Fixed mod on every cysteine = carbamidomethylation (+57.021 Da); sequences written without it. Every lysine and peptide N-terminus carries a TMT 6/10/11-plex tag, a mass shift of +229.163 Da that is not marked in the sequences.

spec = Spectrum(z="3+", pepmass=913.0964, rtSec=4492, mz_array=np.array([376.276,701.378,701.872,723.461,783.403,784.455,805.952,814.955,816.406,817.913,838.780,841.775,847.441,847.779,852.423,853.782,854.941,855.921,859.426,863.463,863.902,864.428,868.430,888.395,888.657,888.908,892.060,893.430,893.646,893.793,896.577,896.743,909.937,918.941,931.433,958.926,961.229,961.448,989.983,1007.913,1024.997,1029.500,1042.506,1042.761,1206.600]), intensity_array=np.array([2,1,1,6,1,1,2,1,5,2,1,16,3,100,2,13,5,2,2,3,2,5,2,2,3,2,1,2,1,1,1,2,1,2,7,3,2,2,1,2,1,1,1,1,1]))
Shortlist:
1) GREEDDNKYS[+79.9663]S[+79.9663]DSFIK | 0.98
Mods: phosphorylation on S10 and phosphorylation on S11
Chemical formula: C103[13C]12H182N25[15N]3O44P2
Precursor error: +0.7 ppm
Intensity explained: 17%
Bonds covered: 7 of 15
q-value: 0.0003
Source protein: Nucleoporin NUP116/NSP116, putative (PF3D7_1473700, Q8IKA0)
Taxon: Plasmodium falciparum
Order taken from the database: G1-E4, N7-K8, S10-D12, S13-I15
Identified fragments: b6 = 931.433, y4 = 723.461, b5 = 816.406, y10-H3PO4(2+) = 854.941, b12-H3PO4(2+) = 958.926, y1 = 376.276, b10-H3PO4(2+) = 817.913, b12(2+) = 1007.913, y11(2+) = 961.448, b9(2+) = 783.403, b8(2+) = 701.872, b4 = 701.378

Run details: This sample is of Plasmodium falciparum 3D7 origin. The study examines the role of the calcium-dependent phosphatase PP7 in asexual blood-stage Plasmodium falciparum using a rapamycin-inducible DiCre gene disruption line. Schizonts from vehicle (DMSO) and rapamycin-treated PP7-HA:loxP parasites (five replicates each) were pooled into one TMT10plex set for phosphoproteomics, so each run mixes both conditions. Sample conditions: strain: 3D7 DiCre PP7-HA:loxP; material: schizonts (saponin-lysed parasite pellet); medium: RPMI 1640 with Albumax II in human erythrocytes; extract: SMOAC phosphopeptide enrichment, basic reversed-phase fractionation; tmt channels: vehicle (DMSO) vs rapamycin-induced PP7 disruption, 5 each; fraction: fraction 4. Proteins were subjected to digestion with trypsin. Note that the data were acquired on Orbitrap Eclipse with CID fragmentation.